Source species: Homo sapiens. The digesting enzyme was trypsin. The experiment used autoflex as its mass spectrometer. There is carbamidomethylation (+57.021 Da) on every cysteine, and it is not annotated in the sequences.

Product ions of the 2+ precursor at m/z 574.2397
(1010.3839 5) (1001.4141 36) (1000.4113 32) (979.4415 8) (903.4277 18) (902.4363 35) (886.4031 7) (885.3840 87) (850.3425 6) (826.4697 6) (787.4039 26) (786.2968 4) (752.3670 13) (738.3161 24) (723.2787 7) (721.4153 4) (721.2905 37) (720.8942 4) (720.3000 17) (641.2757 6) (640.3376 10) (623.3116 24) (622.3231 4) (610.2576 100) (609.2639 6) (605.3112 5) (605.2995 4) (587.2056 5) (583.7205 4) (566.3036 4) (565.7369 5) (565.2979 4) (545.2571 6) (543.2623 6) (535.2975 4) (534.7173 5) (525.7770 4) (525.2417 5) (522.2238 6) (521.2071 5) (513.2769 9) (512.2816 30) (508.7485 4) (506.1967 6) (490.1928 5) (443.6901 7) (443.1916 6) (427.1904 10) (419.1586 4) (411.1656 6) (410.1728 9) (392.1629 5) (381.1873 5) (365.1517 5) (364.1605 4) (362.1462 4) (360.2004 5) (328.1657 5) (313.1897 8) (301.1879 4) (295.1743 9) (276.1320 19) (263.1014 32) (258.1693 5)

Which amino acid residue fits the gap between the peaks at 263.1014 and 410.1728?
Gap: 147.0714 | Match: phenylalanine (F) | Residue mass: 147.0684

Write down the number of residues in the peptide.
Residues: 9.

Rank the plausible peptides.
{"FDFQAQS[Phospho]PK": 0.99}

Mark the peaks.
610.2576 y5; 885.3840 y7; 721.2905 y6-NH3; 1001.4141 y8 iso1; 902.4363 y8-H3PO4; 1000.4113 y8; 263.1014 b2; 512.2816 y5-H3PO4; 787.4039 y7-H3PO4; 738.3161 y6; 276.1320 internal FQ; 720.3000 b6-NH3; 640.3376 y6-H3PO4; 410.1728 b3; 313.1897 y3-H3PO4; 411.1656 y3; 609.2639 b5; 443.1916 y7(2+); 521.2071 b4-NH3; 392.1629 b3-H2O

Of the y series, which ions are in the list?
y3, y5, y6, y7 and y8.

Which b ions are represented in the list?
b2, b3 and b5.

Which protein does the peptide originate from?
Vinexin (SORBS3, O60504), residues 389 to 397.

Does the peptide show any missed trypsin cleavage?
Zero missed sites.